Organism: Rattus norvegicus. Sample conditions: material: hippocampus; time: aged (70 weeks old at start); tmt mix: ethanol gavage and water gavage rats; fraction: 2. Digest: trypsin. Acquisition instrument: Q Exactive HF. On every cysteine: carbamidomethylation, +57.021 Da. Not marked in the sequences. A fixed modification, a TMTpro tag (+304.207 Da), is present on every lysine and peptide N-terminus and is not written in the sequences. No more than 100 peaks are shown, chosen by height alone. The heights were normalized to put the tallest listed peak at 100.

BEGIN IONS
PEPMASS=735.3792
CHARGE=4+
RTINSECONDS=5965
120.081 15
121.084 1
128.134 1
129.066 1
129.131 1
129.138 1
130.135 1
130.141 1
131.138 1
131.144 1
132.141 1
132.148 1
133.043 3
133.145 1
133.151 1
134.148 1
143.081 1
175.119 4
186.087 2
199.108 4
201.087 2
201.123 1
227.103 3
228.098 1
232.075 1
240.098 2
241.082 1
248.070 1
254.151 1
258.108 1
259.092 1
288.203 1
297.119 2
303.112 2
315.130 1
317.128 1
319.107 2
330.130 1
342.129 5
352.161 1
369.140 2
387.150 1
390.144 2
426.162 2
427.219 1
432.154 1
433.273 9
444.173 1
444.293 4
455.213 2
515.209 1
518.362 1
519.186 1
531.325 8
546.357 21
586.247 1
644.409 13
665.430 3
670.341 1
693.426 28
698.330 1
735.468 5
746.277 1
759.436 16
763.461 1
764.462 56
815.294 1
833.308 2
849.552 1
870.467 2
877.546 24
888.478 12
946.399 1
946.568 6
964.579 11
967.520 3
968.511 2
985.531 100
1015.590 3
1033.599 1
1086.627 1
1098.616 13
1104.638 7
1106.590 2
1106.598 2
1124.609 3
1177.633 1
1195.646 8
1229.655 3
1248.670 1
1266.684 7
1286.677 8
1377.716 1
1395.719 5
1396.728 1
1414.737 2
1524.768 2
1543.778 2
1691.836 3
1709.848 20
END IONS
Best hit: QLFALSCAAEEQGMLPEDLSGVIR, very strong, 99%
Modifications: only the fixed ones
Formula: C121[13C]7H209N31[15N]2O41S2
Calculated mass: 2937.4901 Da
Precursor error: -0.8 ppm
Matched intensity: 93%
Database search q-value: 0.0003
Protein: Guanine nucleotide-binding protein G(i) subunit alpha-2 (Gnai2, P04897)
Taxon: Rattus norvegicus
Neutral mass: 2937.488 Da
Order not fixed by the main ion series: G21-V22
Annotated peaks: 175.119 = y1; 288.203 = y2; 444.293 = y4; 531.325 = y5; 644.409 = y6; 759.436 = y7; 888.478 = y8; 985.531 = y9; 1098.616 = y10; 1229.655 = y11; 1286.677 = y12; 1414.737 = y13; 1543.778 = y14; 433.273 = b1; 546.357 = b2; 693.426 = b3; 764.462 = b4; 877.546 = b5; 964.579 = b6; 1124.609 = b7; 1195.646 = b8; 1266.684 = b9; 1395.719 = b10; 1524.768 = b11; 1709.848 = b13; 870.467 = y8-H2O; 967.520 = y9-H2O; 968.511 = y9-NH3; 946.568 = b6-H2O; 1106.598 = b7-H2O; 1177.633 = b8-H2O; 1248.670 = b9-H2O; 1377.716 = b10-H2O; 1691.836 = b13-H2O; 518.362 = a2; 665.430 = a3; 849.552 = a5; 143.081 = AA internal; 186.087 = QG internal; 199.108 = PE-CO internal; 201.087 = AE internal; 201.123 = LS internal; 227.103 = PE internal; 232.075 = CA internal; 240.098 = EQ-H2O internal; 241.082 = EE-H2O internal; 248.070 = SC internal; 258.108 = EQ internal; 259.092 = EE internal; 297.119 = EQG-H2O internal; 303.112 = CAA internal; 315.130 = EQG internal; 317.128 = QGM internal; 319.107 = SCA internal; 330.130 = AEE internal; 342.129 = PED internal; 369.140 = EEQ-H2O internal; 387.150 = EEQ internal; 390.144 = SCAA internal; 432.154 = CAAE internal; 444.173 = EEQG internal; 455.213 = LPED internal; 120.081 = imm(F); 133.043 = imm(C(cam)); 128.134 = reporter; 129.131 = reporter; 129.138 = reporter; 130.135 = reporter; 130.141 = reporter; 131.138 = reporter; 131.144 = reporter; 132.141 = reporter; 132.148 = reporter; 133.145 = reporter; 133.151 = reporter; 134.148 = reporter; 121.084 = imm(F) iso1; 1396.728 = b10 iso1